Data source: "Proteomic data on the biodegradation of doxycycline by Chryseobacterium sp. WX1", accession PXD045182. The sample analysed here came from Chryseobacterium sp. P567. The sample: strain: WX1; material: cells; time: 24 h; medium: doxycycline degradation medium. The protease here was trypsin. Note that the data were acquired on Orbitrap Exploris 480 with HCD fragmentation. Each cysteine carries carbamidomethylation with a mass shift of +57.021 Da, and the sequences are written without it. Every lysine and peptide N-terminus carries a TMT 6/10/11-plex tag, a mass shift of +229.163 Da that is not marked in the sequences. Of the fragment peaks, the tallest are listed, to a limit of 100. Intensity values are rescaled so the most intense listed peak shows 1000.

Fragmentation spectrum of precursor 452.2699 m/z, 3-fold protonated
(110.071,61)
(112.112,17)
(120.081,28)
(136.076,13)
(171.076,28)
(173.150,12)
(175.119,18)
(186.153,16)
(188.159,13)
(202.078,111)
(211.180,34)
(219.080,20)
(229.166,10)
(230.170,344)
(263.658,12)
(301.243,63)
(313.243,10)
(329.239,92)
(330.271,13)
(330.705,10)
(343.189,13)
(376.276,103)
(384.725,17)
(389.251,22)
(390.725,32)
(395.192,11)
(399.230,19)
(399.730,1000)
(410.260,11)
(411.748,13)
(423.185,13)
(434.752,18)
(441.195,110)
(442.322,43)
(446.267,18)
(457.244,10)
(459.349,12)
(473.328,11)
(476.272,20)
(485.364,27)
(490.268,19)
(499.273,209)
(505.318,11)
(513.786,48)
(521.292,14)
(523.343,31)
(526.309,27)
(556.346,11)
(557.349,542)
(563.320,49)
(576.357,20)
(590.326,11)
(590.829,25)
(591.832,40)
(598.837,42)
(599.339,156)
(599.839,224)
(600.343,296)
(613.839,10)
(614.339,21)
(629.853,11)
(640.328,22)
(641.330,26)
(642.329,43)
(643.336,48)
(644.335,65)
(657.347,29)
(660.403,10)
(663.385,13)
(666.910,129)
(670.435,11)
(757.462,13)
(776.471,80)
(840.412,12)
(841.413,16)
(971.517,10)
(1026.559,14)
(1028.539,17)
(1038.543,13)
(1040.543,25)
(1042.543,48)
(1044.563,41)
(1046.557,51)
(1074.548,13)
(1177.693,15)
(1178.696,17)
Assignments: 399.730 -> y5++, 557.349 -> b3, 230.170 -> cleaved tag, 376.276 -> y1, 329.239 -> b1, 301.243 -> a1, 513.786 -> y7++, 442.322 -> b2, 390.725 -> y5-H2O++, 446.267 -> p-H2O+++, 1026.559 -> y7, 423.185 -> int. LSAE[+21.9819], 757.462 -> b5, 343.189 -> y4++, 670.435 -> b4, 457.244 -> y6++
Shortlist:
1. VIDLSAEK, carrying a sodium ion in place of a proton (+21.982 Da) at an undetermined site | 0.90
From protein: Phosphoenolpyruvate carboxykinase (ATP) (pckA, A0A411DR61)